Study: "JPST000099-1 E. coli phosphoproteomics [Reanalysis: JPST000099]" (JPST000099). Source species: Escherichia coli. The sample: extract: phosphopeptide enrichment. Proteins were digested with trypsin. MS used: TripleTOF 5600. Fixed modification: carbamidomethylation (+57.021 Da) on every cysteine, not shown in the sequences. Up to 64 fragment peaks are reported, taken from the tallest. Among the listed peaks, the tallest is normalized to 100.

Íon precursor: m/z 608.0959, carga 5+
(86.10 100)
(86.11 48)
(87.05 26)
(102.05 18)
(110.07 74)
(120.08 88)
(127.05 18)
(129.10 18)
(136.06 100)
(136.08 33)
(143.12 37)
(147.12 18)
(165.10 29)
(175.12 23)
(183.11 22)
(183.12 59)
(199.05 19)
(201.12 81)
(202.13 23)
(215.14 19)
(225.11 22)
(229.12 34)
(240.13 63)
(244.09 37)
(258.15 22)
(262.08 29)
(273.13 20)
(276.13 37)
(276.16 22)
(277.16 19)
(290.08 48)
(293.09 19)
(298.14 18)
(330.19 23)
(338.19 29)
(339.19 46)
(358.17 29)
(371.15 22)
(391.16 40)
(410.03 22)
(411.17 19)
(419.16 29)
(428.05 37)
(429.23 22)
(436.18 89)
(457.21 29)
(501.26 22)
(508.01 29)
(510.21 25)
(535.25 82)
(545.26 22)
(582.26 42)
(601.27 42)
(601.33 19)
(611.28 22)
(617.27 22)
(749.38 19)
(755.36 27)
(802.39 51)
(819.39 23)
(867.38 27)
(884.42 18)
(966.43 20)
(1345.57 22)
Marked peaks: 436.18 -> y3 +CEK | 535.25 -> y4 +V | 819.39 -> y7 +GNL | 229.12 -> b2 +EV | 617.27 -> b16³⁺ | 129.10 -> y1-H2O | 419.16 -> y3-NH3 | 358.17 -> b3-H2O | 966.43 -> b8-NH3 | 102.05 -> a1 | 201.12 -> a2 | 457.21 -> int HGVY | 86.10 -> imm. L/I | 87.05 -> imm. N | 110.07 -> imm. H | 120.08 -> imm. F
Best candidate: EVFQDLNHHGVYHSGEVVGLGNLVCEK
Confidence: 0.60
Alternatives: something else 0.40